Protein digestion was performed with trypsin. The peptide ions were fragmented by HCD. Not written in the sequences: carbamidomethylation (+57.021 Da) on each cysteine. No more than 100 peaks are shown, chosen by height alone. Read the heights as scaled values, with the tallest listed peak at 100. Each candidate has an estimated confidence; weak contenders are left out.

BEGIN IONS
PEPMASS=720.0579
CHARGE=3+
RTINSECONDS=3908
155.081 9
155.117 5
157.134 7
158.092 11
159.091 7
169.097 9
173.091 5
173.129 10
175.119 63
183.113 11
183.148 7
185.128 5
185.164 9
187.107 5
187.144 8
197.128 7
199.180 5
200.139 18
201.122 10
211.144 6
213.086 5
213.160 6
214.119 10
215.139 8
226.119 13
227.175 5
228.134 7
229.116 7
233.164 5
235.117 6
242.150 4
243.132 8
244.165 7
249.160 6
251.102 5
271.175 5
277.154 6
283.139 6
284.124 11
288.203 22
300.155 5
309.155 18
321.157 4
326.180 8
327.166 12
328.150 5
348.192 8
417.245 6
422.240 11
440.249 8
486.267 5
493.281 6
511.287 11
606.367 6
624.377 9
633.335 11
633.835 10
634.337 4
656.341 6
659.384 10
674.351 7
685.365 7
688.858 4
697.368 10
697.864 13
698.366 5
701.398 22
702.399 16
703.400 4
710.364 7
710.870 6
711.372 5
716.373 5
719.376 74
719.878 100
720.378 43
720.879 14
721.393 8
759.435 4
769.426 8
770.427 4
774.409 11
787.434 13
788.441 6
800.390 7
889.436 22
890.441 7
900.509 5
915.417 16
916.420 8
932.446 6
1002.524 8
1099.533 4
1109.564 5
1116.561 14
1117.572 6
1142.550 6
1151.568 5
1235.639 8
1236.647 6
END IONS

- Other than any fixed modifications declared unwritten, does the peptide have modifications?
  No reportable modification.

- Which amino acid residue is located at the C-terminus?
  Arginine, symbol R.

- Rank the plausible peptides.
  #1 LPAGTIAYLVNRDDNKELR, probability 98%

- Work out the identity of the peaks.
  y1 at 175.119 | y2 at 288.203 | y3 at 417.245 | y5 at 659.384 | y6 at 774.409 | y7 at 889.436 | b2 at 211.144 | b5 at 440.249 | b7 at 624.377 | b8 at 787.434 | b9 at 900.509 | y1-NH3 at 158.092 | y2-NH3 at 271.175 | y9-NH3 at 1142.550 | b5-H2O at 422.240 | b8-H2O at 769.426 | a2 at 183.148 | a8 at 759.435 | internal-PAG at 226.119 | internal-PAGT at 327.166 | internal-IAY at 348.192 | internal-PAGTIA at 511.287 | b8-H2O 13C at 770.427 | b8 13C at 788.441 | y7 13C at 890.441

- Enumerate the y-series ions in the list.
  y1, y2, y3, y5, y6 and y7.

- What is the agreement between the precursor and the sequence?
  The calculated m/z equals 720.0587; accordingly, the error equals -1.1 ppm.

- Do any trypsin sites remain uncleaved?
  The peptide has 2, after R12 and K16.

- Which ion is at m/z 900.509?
  Peak at m/z 900.509, assigned b9: the first 9 residues (LPAGTIAYL), charge 1+.